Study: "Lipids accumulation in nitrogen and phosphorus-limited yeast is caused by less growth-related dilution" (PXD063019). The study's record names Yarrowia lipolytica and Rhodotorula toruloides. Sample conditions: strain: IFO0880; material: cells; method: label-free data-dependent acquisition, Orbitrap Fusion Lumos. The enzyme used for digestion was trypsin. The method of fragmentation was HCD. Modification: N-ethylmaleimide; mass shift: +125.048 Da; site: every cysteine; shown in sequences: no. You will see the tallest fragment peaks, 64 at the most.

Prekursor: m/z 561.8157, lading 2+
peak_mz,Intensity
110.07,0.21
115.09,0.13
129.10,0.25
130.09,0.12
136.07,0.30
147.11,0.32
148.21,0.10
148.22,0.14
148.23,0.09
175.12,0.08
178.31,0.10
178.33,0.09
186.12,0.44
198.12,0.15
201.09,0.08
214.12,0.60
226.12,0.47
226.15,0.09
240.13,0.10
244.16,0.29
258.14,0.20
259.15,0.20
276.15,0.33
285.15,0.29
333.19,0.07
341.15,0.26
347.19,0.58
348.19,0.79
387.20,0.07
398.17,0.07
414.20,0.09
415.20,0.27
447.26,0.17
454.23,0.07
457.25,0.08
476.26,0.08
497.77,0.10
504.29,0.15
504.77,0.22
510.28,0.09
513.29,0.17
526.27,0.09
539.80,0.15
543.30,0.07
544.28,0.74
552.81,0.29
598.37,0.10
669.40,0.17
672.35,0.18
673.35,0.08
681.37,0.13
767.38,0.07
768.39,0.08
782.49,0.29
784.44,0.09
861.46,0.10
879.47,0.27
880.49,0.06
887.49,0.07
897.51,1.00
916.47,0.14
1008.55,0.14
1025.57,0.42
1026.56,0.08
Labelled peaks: 129.10: y1-H2O, 130.09: y1-NH3, 147.11: y1, 198.12: a2, 226.12: b2, 226.15: y2-H2O, 244.16: y2, 341.15: b3, 454.23: b4, 504.29: y9-H2O^2, 504.77: y9-NH3^2, 513.29: y9^2, 552.81: parent-H2O^2, 598.37: y5, 669.40: y6, 681.37: b6, 782.49: y7, 861.46: b8-H2O, 879.47: b8, 880.49: y8-NH3, 897.51: y8, 1008.55: y9-NH3, 1025.57: y9
Shortlist: {"PQDLARPTPK": "very high"}
Formula: C49H83N15O15; Precursor error: -2.2 ppm; Intensity explained: 42%; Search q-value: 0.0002; Species: Rhodotorula toruloides; Specificity: one end was not made by the enzyme; Stretches of unproven order: P7-T8